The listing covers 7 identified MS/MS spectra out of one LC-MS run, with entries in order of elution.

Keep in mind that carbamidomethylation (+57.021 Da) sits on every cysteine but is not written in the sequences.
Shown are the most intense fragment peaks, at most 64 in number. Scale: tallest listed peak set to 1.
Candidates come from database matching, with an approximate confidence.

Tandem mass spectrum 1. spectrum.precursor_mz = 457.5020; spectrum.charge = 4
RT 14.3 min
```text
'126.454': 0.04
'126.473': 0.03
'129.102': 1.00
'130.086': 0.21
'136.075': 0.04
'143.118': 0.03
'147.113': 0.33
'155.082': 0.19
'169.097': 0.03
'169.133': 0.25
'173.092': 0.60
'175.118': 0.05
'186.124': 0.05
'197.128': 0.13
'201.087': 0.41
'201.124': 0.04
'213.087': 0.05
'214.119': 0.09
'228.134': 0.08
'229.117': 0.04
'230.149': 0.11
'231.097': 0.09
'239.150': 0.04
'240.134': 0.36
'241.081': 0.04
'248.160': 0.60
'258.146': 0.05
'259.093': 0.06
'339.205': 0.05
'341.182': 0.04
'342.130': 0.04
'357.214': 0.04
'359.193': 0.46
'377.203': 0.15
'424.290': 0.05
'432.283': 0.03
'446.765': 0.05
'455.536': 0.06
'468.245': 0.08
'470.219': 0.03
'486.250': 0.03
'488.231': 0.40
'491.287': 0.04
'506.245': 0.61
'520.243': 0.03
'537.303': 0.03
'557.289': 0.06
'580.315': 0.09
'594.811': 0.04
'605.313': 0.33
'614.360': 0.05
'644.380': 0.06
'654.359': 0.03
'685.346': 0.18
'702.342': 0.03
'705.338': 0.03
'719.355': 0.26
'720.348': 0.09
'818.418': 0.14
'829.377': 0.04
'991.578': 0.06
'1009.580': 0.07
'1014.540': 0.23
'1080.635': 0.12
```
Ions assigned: y1-H2O 129.102; y1-NH3 130.086; y1 147.113; PV-CO internal 169.133; a2 173.092; VN-CO internal 186.124; PV internal 197.128; b2 201.087; VE-CO internal 201.124; ET-H2O internal 213.087; VN internal 214.119; VQ internal 228.134; VE internal 229.117; y2-H2O 230.149; ET internal 231.097; EK-H2O internal 240.134; EE-H2O internal 241.081; y2 248.160; EK internal 258.146; EE internal 259.093; EKV internal 357.214; y3-H2O 359.193; y3 377.203; KPVV internal 424.290; y4-H2O 488.231; y4 506.245; b5 557.289; y5 605.313; b6 685.346; y6 719.355; y7 818.418; y9 1014.540
Best match: AEEKVQKPVVNVEETK, probability 99%
Explained intensity: 82%

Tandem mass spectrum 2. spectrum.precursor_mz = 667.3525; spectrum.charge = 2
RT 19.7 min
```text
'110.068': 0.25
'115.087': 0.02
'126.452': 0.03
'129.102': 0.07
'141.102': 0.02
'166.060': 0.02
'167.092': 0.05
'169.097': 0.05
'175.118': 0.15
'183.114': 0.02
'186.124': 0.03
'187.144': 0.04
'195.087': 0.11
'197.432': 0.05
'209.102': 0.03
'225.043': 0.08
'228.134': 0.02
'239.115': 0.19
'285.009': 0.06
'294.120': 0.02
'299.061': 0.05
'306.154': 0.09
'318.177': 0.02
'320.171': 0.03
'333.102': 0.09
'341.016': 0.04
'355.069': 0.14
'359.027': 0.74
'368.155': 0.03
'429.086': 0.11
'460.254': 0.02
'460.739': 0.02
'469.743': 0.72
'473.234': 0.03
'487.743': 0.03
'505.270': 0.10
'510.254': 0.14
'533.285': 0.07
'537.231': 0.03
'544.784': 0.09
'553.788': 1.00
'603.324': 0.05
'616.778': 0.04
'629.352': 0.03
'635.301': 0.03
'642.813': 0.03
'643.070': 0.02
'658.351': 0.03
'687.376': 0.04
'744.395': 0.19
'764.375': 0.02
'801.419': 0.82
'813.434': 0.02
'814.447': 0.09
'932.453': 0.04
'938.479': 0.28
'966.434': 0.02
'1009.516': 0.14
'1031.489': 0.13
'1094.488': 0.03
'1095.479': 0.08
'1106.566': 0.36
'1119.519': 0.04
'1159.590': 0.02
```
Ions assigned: PA-CO internal 141.102; HG-CO internal 167.092; PA internal 169.097; y1 175.118; HG internal 195.087; AH internal 209.102; b3 228.134; PAH internal 306.154; y4 460.254; y10-H2O++ 460.739; y10++ 469.743; y11++ 505.270; b6 533.285; y12-H2O++ 544.784; y12++ 553.788; y13++ 603.324; prec-H2O++ 658.351; y7 687.376; y8 744.395; y9 801.419; y10 938.479; y11 1009.516; y12 1106.566; b14 1159.590
Best match: AGVPAHGGGGIGLDR, probability 99%
Explained intensity: 60%

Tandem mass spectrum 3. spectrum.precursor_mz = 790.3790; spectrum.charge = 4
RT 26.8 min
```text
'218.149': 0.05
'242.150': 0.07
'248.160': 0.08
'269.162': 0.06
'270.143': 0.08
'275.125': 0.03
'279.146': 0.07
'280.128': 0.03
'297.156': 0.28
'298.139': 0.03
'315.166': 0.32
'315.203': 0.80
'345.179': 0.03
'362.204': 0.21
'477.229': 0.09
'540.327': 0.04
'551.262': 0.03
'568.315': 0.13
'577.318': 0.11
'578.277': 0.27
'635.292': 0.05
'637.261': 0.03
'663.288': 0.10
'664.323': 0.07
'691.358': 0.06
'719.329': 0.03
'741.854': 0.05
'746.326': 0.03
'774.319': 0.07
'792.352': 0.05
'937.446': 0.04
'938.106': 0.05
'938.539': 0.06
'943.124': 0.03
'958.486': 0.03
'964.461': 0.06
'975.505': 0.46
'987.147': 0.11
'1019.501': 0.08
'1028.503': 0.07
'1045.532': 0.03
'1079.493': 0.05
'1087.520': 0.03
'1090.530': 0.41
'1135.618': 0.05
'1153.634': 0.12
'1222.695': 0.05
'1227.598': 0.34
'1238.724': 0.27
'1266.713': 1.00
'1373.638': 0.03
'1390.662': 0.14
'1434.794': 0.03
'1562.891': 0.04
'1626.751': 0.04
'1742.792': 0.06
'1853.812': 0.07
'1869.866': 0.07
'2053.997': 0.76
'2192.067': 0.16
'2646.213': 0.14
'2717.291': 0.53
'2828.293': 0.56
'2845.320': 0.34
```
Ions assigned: y2 248.160; b3-H2O 297.156; b3-NH3 298.139; b3 315.166; y3-NH3 345.179; y3 362.204; y4 477.229; y5 578.277; y6 691.358; y9-NH3 958.486; y9 975.505; y19-NH3++ 1087.520; y10 1090.530; y11 1227.598; y12-NH3 1373.638; y18 2053.997
Best match: NSIQAETSHHPSTQHLYHN(+0.98)GNLITDNTK, probability 90%
Explained intensity: 35%

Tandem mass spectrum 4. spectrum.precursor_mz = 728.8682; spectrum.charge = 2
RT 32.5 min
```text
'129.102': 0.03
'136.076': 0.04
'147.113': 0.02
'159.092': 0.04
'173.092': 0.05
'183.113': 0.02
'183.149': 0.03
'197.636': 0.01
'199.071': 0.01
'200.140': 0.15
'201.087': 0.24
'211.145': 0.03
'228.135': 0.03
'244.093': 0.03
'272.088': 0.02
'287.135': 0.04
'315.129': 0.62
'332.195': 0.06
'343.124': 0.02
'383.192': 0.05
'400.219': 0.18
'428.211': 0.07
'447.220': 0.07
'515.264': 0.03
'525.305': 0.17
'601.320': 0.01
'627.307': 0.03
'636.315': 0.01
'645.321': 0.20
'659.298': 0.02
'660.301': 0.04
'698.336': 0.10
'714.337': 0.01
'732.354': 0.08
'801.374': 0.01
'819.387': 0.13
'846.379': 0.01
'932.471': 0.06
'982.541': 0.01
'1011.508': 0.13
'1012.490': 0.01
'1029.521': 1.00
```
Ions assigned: y1-H2O 129.102; y1 147.113; a2 173.092; IP-CO internal 183.149; NI-CO internal 200.140; b2 201.087; IP internal 211.145; NI internal 228.135; EN internal 244.093; a3 287.135; b3 315.129; y3 332.195; a4 400.219; b4 428.211; y4 447.220; y10++ 515.264; y6-H2O 627.307; y6 645.321; y7-H2O 714.337; y7 732.354; y8-H2O 801.374; y8 819.387; y9 932.471; y10-H2O 1011.508; y10-NH3 1012.490; y10 1029.521
Best match: AENIPLSSPTN(+0.98)GQK, probability 99%
Explained intensity: 85%

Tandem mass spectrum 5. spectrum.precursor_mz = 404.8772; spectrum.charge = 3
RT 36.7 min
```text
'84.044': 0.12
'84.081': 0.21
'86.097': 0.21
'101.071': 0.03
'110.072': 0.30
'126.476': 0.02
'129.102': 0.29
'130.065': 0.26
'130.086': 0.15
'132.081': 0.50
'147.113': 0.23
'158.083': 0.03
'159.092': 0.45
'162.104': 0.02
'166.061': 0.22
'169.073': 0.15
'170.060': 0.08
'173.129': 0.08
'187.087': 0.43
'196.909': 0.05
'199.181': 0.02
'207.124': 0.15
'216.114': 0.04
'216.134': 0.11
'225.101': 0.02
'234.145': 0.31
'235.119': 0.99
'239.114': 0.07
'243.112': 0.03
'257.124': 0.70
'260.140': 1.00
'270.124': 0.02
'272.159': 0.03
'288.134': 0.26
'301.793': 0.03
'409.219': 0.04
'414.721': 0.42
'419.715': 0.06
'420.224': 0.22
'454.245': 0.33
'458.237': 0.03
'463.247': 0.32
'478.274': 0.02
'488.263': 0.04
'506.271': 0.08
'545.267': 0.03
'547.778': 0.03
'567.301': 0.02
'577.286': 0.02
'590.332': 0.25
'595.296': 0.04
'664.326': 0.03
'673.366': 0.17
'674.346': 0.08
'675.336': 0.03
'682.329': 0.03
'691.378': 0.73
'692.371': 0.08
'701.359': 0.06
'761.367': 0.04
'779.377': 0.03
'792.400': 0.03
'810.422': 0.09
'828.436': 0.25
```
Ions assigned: imm K-NH3 84.081; imm L/I 86.097; imm H 110.072; y1-H2O 129.102; y1-NH3 130.086; y1 147.113; imm W 159.092; PH-CO internal 207.124; y2-H2O 216.134; y2 234.145; PH internal 235.119; HT internal 239.114; a2 260.140; b2-H2O 270.124; TGL internal 272.159; b2 288.134; HTGL internal 409.219; y7++ 414.721; y3 420.224; y8-H2O++ 454.245; TGLW internal 458.237; y8++ 463.247; PHTGL internal 506.271; y9-NH3++ 547.778; y5 590.332; y6-H2O 673.366; y6-NH3 674.346; y6 691.378; y7-H2O 810.422; y7 828.436
Best match: TWPHTGLWSK, probability 99%
Explained intensity: 70%

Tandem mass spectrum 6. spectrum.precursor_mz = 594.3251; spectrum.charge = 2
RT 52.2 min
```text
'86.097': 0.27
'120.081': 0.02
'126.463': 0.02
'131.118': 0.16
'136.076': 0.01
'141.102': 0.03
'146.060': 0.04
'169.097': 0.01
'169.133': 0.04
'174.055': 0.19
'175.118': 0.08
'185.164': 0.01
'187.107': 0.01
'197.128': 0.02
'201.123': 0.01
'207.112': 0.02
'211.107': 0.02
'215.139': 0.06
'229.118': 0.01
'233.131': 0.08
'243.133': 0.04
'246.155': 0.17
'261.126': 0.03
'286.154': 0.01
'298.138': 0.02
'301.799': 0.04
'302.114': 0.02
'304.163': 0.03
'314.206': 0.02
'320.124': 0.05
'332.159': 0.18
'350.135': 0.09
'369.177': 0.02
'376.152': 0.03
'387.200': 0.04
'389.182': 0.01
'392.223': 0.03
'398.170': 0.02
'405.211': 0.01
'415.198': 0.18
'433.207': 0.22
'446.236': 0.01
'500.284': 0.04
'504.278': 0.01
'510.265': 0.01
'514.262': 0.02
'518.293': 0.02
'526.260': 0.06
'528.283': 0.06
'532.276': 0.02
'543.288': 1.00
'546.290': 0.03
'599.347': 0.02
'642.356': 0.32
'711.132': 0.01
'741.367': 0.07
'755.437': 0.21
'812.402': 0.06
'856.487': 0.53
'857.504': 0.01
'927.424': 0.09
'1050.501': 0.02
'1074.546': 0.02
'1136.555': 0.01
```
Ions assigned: imm L/I 86.097; PA-CO internal 141.102; PA internal 169.097; VP-CO internal 169.133; y1 175.118; VP internal 197.128; TL internal 215.139; y2 246.155; PAE internal 298.138; W(+31.99)T-H2O internal 302.114; a2 304.163; TLV internal 314.206; W(+31.99)T internal 320.124; b2 332.159; PAEA internal 369.177; a3 405.211; b3-H2O 415.198; b3 433.207; y4 446.236; a4 518.293; y5-NH3 526.260; b4-H2O 528.283; W(+31.99)TLV internal 532.276; y5 543.288; b4 546.290; y6 642.356; y7 755.437; y8 856.487; y9 1074.546
Best match: LW(+31.99)TLVPAEAR, probability 90%
Explained intensity: 74%

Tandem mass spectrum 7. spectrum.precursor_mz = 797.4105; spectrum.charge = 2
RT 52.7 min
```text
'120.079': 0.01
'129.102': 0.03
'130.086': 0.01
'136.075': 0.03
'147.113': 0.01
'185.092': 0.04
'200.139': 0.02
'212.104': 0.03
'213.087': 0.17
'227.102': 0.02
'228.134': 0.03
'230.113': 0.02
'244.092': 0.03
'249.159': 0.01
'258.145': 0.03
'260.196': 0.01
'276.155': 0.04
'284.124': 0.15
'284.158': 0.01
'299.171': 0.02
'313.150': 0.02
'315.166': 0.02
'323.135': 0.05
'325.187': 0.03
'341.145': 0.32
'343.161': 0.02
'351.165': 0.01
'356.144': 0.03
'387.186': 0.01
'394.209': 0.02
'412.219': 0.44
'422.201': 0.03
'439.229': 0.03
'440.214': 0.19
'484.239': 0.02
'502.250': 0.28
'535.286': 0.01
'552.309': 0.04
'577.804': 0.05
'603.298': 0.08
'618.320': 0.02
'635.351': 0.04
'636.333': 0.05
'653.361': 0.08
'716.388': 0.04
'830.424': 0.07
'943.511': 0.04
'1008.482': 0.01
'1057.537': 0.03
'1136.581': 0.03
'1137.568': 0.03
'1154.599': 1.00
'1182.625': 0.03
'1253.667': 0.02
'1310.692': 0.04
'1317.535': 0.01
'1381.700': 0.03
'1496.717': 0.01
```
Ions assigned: y1-H2O 129.102; y1-NH3 130.086; y1 147.113; a2 185.092; NL-CO internal 200.139; PN internal 212.104; b2 213.087; PE internal 227.102; NL internal 228.134; DAG internal 244.092; y2-H2O 258.145; y2 276.155; b3 284.124; a4 313.150; b4-H2O 323.135; PNL internal 325.187; b4 341.145; DAGV internal 343.161; PEE internal 356.144; y3-H2O 387.186; a5 412.219; b5-H2O 422.201; PNLN internal 439.229; b5 440.214; y4-H2O 484.239; y4 502.250; PNLNL internal 552.309; y10++ 577.804; y5 603.298; PNLNLT internal 653.361; y6 716.388; y7 830.424; y8 943.511; y10-H2O 1136.581; y10-NH3 1137.568; y10 1154.599; y11 1253.667; y12 1310.692
Best match: PDAGVPNLNLTPEEK, probability 99%
Explained intensity: 89%

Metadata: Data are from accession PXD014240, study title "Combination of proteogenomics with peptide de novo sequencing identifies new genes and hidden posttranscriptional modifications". The material is from Sordaria macrospora. Sample conditions: strain: R19027 (wild type); genotype: wild type; genome: PRJNA391581; material: mycelium; time: 7 days; medium: BMM liquid medium; method: trypsin digestion, pH 8. The protease here was trypsin.